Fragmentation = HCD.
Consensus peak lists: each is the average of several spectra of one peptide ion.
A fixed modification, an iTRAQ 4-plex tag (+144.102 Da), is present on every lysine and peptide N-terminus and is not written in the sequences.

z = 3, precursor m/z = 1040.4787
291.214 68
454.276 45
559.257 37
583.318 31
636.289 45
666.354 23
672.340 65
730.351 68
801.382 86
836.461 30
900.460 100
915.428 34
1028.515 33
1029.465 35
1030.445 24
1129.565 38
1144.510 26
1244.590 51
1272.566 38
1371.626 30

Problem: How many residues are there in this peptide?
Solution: 24 amino acid residues.

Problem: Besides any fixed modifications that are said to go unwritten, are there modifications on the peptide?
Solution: Yes, this peptide carries oxidation on M21.

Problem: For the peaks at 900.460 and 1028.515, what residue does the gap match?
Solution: With a residue mass of 128.059, glutamine (Q) matches the gap of 128.055.

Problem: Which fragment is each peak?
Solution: 291.214 is y1 +K, 454.276 is y2 +Y, 583.318 is y3 +E, 730.351 is y4 +M(+15.99), 900.460 is y6 +GI, 1028.515 is y7 +Q, 1129.565 is y8 +T, 1244.590 is y9 +D, 559.257 is b4, 672.340 is b5 +L, 801.382 is b6 +E, 915.428 is b7 +N, 1029.465 is b8 +N, 666.354 is y4-CH4SO, 836.461 is y6-CH4SO, 1272.566 is y20-NH3++

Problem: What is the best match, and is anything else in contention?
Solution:
#1 GQDNLENNNQVNNNYDTQGIM(+15.99)EYK, almost certain

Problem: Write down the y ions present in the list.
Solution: y1, y2, y3, y4, y6, y7, y8 and y9.

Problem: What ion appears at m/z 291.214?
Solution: Peak at m/z 291.214, assigned y1: the last residue (K), charge 1+.

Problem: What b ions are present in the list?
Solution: b4, b5, b6, b7 and b8.